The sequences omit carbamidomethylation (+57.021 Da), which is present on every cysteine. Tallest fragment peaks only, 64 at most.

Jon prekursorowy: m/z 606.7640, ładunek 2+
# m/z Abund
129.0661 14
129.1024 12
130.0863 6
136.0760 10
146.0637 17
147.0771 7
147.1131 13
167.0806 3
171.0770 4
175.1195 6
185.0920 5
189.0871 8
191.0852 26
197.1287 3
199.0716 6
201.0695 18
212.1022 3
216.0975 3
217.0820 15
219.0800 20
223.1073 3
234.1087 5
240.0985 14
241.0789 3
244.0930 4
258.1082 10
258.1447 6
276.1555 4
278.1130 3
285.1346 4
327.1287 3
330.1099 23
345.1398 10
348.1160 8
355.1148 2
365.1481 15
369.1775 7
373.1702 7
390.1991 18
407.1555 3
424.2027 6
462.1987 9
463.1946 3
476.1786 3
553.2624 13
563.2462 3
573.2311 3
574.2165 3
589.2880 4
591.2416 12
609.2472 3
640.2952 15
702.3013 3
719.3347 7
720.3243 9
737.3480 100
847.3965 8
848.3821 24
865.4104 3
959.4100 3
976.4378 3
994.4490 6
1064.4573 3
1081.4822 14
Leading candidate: MSEQPSYNEK
Est. probability: 99%
Also possible: none in contention
PTMs: none
Molecular formula: C50H77N13O20S
Calculated monoisotopic mass: 1211.5129 Da
Explained intensity: 83%
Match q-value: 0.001
Source protein: Egg-specific protein (693022, Q17219)
Taxon: Bombyx mori
Observed mass: 1211.513 Da
Termini: one end was not made by the enzyme
Residues the ladder does not order: none
Peaks accounted for:
m/z 129.1024: y1-H2O
m/z 130.0863: y1-NH3
m/z 136.0760: Y immonium
m/z 147.1131: y1
m/z 167.0806: int. PS-H2O
m/z 185.0920: int. PS
m/z 189.0871: int. SE-CO
m/z 191.0852: a2
m/z 199.0716: int. SE-H2O
m/z 201.0695: b2-H2O
m/z 216.0975: int. NE-CO
m/z 217.0820: int. SE
m/z 219.0800: b2
m/z 240.0985: int. EQ-H2O
m/z 244.0930: int. NE
m/z 258.1082: int. EQ
m/z 258.1447: y2-H2O
m/z 276.1555: y2
m/z 278.1130: int. YN
m/z 327.1287: int. SEQ-H2O
m/z 330.1099: b3-H2O
m/z 345.1398: int. SEQ
m/z 365.1481: int. SYN
m/z 369.1775: y6^2
m/z 373.1702: y3-NH3
m/z 390.1991: y3
m/z 407.1555: int. YNE
m/z 424.2027: y7-H2O^2
m/z 462.1987: int. PSYN
m/z 476.1786: b4
m/z 553.2624: y4
m/z 573.2311: b5
m/z 591.2416: int. PSYNE
m/z 640.2952: y5
m/z 719.3347: y6-H2O
m/z 720.3243: y6-NH3
m/z 737.3480: y6
m/z 847.3965: y7-H2O
m/z 848.3821: y7-NH3
m/z 865.4104: y7
m/z 976.4378: y8-H2O
m/z 994.4490: y8
m/z 1064.4573: y9-NH3
m/z 1081.4822: y9

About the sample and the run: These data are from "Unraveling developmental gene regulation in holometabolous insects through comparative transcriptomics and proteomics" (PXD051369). This one is from Bombyx mori. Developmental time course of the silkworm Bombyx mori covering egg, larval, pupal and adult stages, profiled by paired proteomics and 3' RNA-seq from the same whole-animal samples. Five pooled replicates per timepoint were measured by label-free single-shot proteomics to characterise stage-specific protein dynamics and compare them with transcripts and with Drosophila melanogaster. Protease for the digest: trypsin. Measured on Orbitrap Exploris 480 (HCD).